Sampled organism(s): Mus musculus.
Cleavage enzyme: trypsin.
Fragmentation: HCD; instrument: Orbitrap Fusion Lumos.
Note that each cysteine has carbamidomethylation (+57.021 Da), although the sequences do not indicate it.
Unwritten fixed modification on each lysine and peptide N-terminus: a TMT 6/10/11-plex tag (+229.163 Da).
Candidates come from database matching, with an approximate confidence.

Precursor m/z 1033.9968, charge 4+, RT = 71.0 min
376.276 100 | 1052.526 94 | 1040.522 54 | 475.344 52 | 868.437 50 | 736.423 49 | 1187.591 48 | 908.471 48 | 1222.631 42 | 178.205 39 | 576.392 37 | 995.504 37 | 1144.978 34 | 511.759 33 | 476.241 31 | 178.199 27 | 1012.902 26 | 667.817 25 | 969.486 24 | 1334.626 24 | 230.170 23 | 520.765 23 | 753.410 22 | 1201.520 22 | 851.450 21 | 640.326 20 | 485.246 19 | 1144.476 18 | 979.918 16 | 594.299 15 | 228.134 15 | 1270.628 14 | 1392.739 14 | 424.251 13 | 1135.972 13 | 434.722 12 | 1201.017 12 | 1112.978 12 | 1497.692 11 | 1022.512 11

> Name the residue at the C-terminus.
Lysine, i.e. K.

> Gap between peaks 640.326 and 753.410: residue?
gap=113.084; residue=leucine or isoleucine (L/I); residue mass=113.084

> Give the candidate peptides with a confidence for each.
* GHSELDTAFM[+15.9949]YCDGQSENILGGLGLGLGSGDCTVK, 0.99

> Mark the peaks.
y1 +K 376.28
y2 +V 475.34
y3 +T 576.39
y4 +C 736.42
y5 +D 851.45
y6 +G 908.47
y7 +S 995.50
y8 +G 1052.53
y10 +GL 1222.63
y12 +GL 1392.74
b2 +GH 424.25
b4 +SE 640.33
b5 +L 753.41
b6 +D 868.44
b6(2+) 434.72
b7 +T 969.49
b7(2+) 485.25
b8 +A 1040.52
b8(2+) 520.77
b9 +F 1187.59
b9(2+) 594.30
b10 +M[+15.9949] 1334.63
b10(2+) 667.82
b11 +Y 1497.69
b18(2+) 1144.48
b19(2+) +I 1201.02
b7-18(2+) 476.24
b8-18 1022.51
b8-18(2+) 511.76
b10-64 1270.63
b18-17(2+) 1135.97
internal NI 228.13
intact tag 230.17
b18(2+)+i 1144.98
b19(2+)+i 1201.52

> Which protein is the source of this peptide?
Aflatoxin B1 aldehyde reductase member 2 (Akr7a2, Q8CG76), residues 75 to 109.

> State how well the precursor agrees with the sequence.
Against the calculated m/z of 1033.9971, the error is -0.3 ppm.

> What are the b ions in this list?
b2, b4, b5, b6, b7, b8, b9, b10, b11, b18 and b19.

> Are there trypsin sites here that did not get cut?
No missed sites.